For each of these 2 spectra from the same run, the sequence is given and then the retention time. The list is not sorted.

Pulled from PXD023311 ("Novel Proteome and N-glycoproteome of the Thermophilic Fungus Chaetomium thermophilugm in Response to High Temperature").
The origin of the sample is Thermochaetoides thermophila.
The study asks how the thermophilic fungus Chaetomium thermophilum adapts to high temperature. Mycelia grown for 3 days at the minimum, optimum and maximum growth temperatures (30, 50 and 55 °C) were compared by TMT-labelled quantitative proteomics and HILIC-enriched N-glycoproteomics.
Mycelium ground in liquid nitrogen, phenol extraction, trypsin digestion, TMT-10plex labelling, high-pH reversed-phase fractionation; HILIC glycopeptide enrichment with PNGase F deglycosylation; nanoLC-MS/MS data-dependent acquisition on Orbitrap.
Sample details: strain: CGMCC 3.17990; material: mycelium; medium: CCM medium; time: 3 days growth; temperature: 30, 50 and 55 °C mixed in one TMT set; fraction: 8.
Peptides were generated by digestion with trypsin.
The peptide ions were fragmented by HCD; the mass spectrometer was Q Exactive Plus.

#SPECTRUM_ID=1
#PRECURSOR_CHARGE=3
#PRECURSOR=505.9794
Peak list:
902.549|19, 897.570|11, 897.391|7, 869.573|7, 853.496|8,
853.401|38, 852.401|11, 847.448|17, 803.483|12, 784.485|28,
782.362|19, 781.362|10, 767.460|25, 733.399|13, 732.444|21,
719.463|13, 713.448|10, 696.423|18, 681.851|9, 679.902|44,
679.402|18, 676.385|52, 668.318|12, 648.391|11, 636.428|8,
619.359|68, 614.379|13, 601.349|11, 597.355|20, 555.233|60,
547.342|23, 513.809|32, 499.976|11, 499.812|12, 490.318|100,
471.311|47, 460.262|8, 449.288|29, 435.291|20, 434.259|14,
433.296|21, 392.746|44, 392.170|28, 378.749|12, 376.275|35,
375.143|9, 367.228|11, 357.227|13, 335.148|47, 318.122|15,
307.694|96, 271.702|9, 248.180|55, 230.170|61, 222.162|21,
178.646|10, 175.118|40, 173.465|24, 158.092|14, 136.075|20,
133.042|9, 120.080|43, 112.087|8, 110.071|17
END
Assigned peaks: 376.275 y1 +K(tmt), 433.296 y2 +G, 490.318 y3 +G, 619.359 y4 +Q(deam), 732.444 y5 +L, 803.483 y6 +A, 902.549 y7 +V, 614.379 b3 +(tmt)-RLD, 307.694 b3^2, 713.448 b4 +V, 357.227 b4^2, 784.485 b5 +A, 392.746 b5^2, 897.570 b6 +L, 449.288 b6^2, 513.809 b7^2 +Q(deam), 601.349 y4-H2O, 597.355 b3-NH3, 696.423 b4-NH3, 767.460 b5-NH3, 869.573 a6, 499.976 parent-H2O^3, 112.087 imm R-NH3, 230.170 whole tag
Peptide: (tmt)-RLDVALQ(deam)GGK(tmt)
Probability: 99%
RT: 17.4 min

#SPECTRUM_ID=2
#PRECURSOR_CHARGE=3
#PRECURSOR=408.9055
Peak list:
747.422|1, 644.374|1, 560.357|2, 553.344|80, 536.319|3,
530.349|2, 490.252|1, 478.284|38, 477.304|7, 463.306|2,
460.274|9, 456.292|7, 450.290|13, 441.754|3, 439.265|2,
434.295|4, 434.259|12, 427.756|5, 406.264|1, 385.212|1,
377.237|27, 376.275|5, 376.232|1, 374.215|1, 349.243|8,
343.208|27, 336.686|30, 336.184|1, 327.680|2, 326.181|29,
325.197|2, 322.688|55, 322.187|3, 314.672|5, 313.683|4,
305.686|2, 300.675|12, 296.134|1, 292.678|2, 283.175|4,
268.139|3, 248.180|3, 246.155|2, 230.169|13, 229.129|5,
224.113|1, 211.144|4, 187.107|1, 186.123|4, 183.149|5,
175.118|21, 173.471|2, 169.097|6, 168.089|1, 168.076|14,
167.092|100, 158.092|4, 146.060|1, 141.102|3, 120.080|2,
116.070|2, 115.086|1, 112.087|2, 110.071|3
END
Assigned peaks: 175.118 y1 +R, 246.155 y2 +A, 343.208 y3 +P, 456.292 y4 +L, 553.344 y5 +P, 747.422 y6 +H(cam), 374.215 y6^2, 377.237 b1 +(tmt)-F, 478.284 b2 +T, 336.686 b3^2 +H(cam), 385.212 b4^2 +P, 441.754 b5^2 +L, 158.092 y1-NH3, 229.129 y2-NH3, 325.197 y3-H2O, 326.181 y3-NH3, 439.265 y4-NH3, 536.319 y5-NH3, 460.274 b2-H2O, 327.680 b3-H2O^2, 349.243 a1, 450.290 a2, 644.374 a3, 141.102 int PA-CO, 169.097 int PA, 183.149 int PL-CO, 211.144 int PL, 268.139 int TH(cam)-CO, 296.134 int TH(cam), 110.071 imm H, 112.087 imm R-NH3, 120.080 imm F, 230.169 whole tag
Peptide: (tmt)-FTH(cam)PLPAR
Probability: 90%
RT: 12.4 min